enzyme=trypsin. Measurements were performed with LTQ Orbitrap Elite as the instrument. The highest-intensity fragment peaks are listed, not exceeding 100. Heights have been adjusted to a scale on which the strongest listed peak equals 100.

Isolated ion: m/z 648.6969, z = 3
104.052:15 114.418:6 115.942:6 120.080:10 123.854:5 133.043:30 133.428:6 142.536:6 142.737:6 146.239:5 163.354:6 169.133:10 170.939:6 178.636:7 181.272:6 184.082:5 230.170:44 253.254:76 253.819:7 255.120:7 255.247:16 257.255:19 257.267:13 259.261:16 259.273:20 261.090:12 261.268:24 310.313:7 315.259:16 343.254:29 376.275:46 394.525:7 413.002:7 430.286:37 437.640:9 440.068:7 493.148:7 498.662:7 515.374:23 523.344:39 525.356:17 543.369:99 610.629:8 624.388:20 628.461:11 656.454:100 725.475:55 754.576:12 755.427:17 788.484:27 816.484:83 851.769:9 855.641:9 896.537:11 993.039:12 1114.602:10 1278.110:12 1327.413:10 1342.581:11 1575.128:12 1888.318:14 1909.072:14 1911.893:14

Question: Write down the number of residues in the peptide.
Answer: Residue count: 12.

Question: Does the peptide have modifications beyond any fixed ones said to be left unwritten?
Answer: Yes; a TMT 6/10/11-plex tag on the N-terminus, carbamidomethylation on C5 and a TMT 6/10/11-plex tag on K12.

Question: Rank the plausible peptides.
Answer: (tmt)-ISLLC(cam)LMEMTFK(tmt)
Reliability: 99%
Other contenders: none

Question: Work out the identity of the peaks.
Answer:
* 104.052 = immonium M
* 120.080 = immonium F
* 133.043 = immonium C(cam)
* 230.170 = tag ion
* 261.090 = internal ME
* 315.259 = a1
* 343.254 = b1
* 376.275 = y1
* 430.286 = b2
* 515.374 = a3
* 523.344 = y2
* 525.356 = b3-H2O
* 543.369 = b3
* 624.388 = y3
* 628.461 = a4
* 656.454 = b4
* 755.427 = y4
* 788.484 = a5
* 816.484 = b5

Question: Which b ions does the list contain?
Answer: b1, b2, b3, b4 and b5.

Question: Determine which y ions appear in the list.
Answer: y1, y2, y3 and y4.

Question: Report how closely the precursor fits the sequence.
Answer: Theoretical m/z = 648.6973, thus error = -0.6 ppm.

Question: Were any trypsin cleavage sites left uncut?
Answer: The peptide contains none.